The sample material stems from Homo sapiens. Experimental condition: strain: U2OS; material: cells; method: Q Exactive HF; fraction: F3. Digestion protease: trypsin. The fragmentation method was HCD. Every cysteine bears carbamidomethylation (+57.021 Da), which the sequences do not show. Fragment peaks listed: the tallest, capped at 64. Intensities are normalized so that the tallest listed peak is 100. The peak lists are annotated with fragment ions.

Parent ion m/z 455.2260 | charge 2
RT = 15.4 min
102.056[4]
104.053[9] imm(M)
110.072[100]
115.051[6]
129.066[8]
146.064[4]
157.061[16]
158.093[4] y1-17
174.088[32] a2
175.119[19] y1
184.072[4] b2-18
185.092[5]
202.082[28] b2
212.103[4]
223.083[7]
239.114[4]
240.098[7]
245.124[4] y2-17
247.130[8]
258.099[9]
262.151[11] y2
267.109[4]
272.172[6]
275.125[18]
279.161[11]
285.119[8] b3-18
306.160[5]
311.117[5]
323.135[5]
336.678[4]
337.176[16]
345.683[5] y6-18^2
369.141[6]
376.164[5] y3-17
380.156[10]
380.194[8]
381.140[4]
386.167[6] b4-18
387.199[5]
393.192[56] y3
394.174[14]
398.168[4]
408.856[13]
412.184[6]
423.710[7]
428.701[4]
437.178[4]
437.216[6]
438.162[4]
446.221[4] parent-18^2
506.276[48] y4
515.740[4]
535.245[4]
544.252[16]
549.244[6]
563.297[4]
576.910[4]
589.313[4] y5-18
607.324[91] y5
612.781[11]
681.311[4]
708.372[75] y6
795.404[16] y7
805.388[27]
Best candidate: NSTTIMSR (prob. 99%)
Chemical formula: C35H64N12O14S | Theoretical neutral mass: 908.4386 Da | Mass error: -1.2 ppm | Matched intensity: 50% | Protein match: PABIR family member 2 (PABIR2, Q7Z309)